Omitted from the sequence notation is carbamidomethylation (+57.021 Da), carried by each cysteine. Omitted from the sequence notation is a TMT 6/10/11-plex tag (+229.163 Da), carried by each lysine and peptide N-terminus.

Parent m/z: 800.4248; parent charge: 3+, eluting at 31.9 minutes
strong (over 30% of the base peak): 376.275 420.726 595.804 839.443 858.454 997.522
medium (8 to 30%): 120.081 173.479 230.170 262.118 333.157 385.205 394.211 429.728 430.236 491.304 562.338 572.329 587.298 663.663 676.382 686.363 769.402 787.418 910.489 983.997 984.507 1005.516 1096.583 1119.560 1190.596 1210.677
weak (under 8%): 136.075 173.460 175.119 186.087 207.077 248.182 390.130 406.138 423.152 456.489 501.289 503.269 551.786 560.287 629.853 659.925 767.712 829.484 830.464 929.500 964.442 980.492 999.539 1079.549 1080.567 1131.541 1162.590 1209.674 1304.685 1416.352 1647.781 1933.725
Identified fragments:
376.275	y1 +K
491.304	y2 +N[+0.9840]
562.338	y3 +A
676.382	y4 +N
839.443	y5 +Y
910.489	y6 +A
997.522	y7 +S
1096.583	y8 +V
1209.674	y9 +I
501.289	b3 +EAA
572.329	b4 +A
686.363	b5 +N
787.418	b6 +T
858.454	b7 +A
1005.516	b8 +F
1119.560	b9 +N
1190.596	b10 +A
980.492	y7-NH3
1079.549	y8-NH3
769.402	b6-H2O
186.087	int. AN
262.118	int. FN
333.157	int. AFN
120.081	imm. F
136.075	imm. Y
230.170	cleaved tag
Shortlist:
#1 EAAANTAFNAIVSAYNAN[+0.9840]K - 0.99
Error: -0.4 ppm
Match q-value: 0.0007
From protein: Flagellar associated protein (CHLRE_02g081050v5, A0A2K3E0J7)
Protein positions: 218-236
Species: Chlamydomonas reinhardtii
Stretches of unproven order: E1-A3

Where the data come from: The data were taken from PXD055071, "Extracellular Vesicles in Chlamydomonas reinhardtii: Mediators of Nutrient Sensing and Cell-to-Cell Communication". Taxon: Chlamydomonas reinhardtii. The sample: material: extracellular vesicles from culture medium. For digestion, trypsin was used. The spectra come from Orbitrap Fusion, and fragmentation was by HCD.